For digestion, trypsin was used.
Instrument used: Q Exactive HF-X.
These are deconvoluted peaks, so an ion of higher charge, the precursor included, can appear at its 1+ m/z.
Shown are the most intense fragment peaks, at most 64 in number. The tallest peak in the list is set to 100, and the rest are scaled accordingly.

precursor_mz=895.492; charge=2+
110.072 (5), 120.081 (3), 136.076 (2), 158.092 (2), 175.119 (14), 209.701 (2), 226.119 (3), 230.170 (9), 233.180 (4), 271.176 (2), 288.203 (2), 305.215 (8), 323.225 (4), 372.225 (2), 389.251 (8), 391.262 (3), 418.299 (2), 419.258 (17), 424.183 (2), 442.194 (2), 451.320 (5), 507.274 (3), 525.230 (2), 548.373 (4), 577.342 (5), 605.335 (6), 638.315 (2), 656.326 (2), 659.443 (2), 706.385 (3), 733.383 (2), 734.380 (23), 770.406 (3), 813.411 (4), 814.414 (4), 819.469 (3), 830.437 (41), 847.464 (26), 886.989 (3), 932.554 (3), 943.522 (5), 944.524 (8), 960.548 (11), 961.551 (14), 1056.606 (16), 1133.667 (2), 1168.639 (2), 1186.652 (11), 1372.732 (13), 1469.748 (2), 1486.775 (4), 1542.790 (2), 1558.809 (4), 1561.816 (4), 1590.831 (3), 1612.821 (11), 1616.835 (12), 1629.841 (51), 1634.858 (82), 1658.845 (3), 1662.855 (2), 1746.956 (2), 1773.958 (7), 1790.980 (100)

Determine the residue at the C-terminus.
Residue: arginine (R).

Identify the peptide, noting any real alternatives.
1. [+304.2071]-NWELLPGASETLR | 99%

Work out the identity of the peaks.
175.12 = y1 | 288.20 = y2 | 389.25 = y3 | 733.38 = y7 | 830.44 = y8 | 943.52 = y9 | 1056.61 = y10 | 419.26 = b1 | 605.34 = b2 | 734.38 = b3 | 847.46 = b4 | 960.55 = b5 | 158.09 = y1-NH3 | 271.18 = y2-NH3 | 372.23 = y3-NH3 | 813.41 = y8-NH3 | 1168.64 = b8-NH3 | 391.26 = a1 | 577.34 = a2 | 706.39 = a3 | 819.47 = a4 | 932.55 = a5 | 226.12 = internal-PGA | 442.19 = internal-PGASE | 305.22 = cleaved tag

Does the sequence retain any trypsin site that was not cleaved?
Missed cleavages: none.

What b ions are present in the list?
b1, b2, b3, b4 and b5.

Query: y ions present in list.
y1, y2, y3, y7, y8, y9 and y10.